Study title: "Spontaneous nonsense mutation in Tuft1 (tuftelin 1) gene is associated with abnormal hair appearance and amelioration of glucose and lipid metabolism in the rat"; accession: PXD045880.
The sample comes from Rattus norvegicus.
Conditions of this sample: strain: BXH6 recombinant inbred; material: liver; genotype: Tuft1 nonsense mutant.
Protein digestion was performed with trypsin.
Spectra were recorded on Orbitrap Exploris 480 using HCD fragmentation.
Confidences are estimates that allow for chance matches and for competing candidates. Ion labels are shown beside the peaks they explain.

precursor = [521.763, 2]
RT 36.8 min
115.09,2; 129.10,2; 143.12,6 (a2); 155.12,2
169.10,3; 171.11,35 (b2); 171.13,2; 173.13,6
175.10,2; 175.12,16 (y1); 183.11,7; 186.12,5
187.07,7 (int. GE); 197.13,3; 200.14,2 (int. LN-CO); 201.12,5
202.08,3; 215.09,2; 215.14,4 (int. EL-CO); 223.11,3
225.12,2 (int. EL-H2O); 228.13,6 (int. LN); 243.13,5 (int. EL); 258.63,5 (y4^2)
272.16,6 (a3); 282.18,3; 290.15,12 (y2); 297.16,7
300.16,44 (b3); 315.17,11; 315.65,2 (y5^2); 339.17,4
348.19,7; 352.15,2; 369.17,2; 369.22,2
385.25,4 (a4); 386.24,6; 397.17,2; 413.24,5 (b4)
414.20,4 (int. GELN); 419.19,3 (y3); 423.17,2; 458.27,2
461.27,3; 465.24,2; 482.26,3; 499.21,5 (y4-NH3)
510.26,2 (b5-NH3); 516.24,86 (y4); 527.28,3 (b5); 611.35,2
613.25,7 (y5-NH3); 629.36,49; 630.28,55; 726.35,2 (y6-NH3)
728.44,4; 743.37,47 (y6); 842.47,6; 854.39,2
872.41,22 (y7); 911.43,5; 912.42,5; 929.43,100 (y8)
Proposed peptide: IGELNPEDR
Est. probability: 99%
Modified residues: none; Elemental formula: C43H71N13O17; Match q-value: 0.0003; Stretches of unproven order: none
Probable second peptide in the scan: ISNVPAISNK [z=2] - 201.12 b2, 315.17 b3, 348.19 y3, 461.27 y4, 629.36 y6, 842.47 y8